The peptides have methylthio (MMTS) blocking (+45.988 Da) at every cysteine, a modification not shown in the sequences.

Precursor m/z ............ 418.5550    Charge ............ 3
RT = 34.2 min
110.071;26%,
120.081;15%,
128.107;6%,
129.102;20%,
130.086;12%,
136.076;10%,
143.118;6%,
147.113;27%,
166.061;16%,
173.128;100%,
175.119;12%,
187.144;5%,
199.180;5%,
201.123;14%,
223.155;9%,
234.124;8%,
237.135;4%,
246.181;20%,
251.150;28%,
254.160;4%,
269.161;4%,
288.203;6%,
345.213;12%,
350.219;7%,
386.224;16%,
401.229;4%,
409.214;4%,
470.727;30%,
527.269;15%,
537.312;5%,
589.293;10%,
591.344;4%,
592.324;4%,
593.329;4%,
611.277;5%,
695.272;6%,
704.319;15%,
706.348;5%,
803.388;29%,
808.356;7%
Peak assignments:
a2 173.128
y9++ 470.727
y8 803.388
internal IH 251.150
y1 147.113
immonium H 110.071
y2 246.181
y1-H2O 129.102
y10++ 527.269
y7 704.319
b2 201.123
y1-NH3 130.086
y6 589.293
internal IH-CO 223.155
internal IHV 350.219
internal HV 237.135
Call: SIIHVDGGNDVK (confident)
PTMs: none; Theoretical neutral mass: 1252.6412 Da; Precursor error: +1.6 ppm; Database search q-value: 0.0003; Observed mass: 1252.643 Da

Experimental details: organism=Rattus norvegicus. Experimental condition: strain: BXH6 recombinant inbred; material: liver; genotype: Tuft1 nonsense mutant. Digest: trypsin. Mass spectrometer Orbitrap Exploris 480, fragmentation HCD.